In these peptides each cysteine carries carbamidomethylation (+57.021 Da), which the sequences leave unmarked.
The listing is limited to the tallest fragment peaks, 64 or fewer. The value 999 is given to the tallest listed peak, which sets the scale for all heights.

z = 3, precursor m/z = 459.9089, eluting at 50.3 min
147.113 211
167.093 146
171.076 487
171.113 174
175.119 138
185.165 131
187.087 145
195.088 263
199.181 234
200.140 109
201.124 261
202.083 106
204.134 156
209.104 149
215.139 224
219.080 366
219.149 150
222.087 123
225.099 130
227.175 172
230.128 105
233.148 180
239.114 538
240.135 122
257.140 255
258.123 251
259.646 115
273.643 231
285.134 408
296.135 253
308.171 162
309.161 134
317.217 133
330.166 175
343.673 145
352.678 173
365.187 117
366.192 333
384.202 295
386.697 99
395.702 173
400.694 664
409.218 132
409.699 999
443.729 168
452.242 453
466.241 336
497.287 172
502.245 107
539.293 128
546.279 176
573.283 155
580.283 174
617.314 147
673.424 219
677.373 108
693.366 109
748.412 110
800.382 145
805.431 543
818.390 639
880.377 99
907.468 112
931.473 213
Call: THGIHASNIVDLT
Certainty: 99%
Theoretical neutral mass: 1376.7048 Da | Mass error: +0.0 ppm | Backbone bonds with an ion: 9 of 12 | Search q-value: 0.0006 | Precursor neutral mass: 1376.705 Da
Labelled peaks:
147.113 211 ?
167.093 146 ?
171.076 487 ?
171.113 174 ?
175.119 138 ?
185.165 131 ?
187.087 145 ?
195.088 263 ?
199.181 234 ?
200.140 109 ?
201.124 261 ?
202.083 106 ?
204.134 156 ?
209.104 149 ?
215.139 224 y(2)-18
219.080 366 ?
219.149 150 ?
222.087 123 ?
225.099 130 ?
227.175 172 ?
230.128 105 ?
233.148 180 y(2)
239.114 538 b(2)
240.135 122 ?
257.140 255 ?
258.123 251 ?
259.646 115 ?
273.643 231 b(5)^2+
285.134 408 ?
296.135 253 b(3)
308.171 162 int. HGI
309.161 134 b(6)^2+
317.217 133 ?
330.166 175 y(3)-18
343.673 145 b(7)-18^2+
352.678 173 b(7)^2+
365.187 117 ?
366.192 333 ?
384.202 295 ?
386.697 99 ?
395.702 173 ?
400.694 664 b(8)-18^2+
409.218 132 b(4)
409.699 999 b(8)^2+
443.729 168 ?
452.242 453 ?
466.241 336 b(9)^2+
497.287 172 ?
502.245 107 ?
539.293 128 ?
546.279 176 b(5)
573.283 155 b(11)^2+
580.283 174 ?
617.314 147 b(6)
673.424 219 ?
677.373 108 ?
693.366 109 ?
748.412 110 ?
800.382 145 b(8)-18
805.431 543 ?
818.390 639 b(8)
880.377 99 ?
907.468 112 ?
931.473 213 b(9)

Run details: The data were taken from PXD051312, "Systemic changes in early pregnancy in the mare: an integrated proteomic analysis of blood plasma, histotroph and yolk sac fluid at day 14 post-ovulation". The sample was obtained from Equus caballus. The enzyme used for digestion was trypsin. Note that fragmentation was by HCD.